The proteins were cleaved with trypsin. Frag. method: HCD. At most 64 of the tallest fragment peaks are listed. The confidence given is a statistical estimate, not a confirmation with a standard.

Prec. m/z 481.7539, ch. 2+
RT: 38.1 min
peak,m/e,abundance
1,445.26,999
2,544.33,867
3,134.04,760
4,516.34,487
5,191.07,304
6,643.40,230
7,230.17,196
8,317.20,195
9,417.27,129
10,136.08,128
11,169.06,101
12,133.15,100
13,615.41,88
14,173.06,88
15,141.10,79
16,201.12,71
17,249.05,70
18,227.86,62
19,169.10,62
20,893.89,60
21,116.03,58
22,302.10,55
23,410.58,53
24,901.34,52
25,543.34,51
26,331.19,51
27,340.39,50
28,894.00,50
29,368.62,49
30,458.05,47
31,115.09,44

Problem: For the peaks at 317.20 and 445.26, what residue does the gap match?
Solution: The residue matching the gap of 128.06 is glutamine (Q), residue mass 128.06.

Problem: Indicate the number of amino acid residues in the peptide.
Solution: 7 amino acid residues.

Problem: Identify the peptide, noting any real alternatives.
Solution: (tmt)-SQVVEGD
Confidence: 0.99
Next best: none found

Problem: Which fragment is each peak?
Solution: y1-18 (116.03), y1 (134.04), y2-18 (173.06), y2 (191.07), cleaved tag (230.17), y3-18 (302.10), b1 (317.20), a2 (417.27), b2 (445.26), a3 (516.34), b3 (544.33), a4 (615.41), b4 (643.40)

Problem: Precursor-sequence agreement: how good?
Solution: Compared with the calculated m/z (481.7532), the error amounts to +1.4 ppm.

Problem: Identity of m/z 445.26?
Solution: mz=445.26; ion=b2; description=the first 2 residues (SQ), charge 1+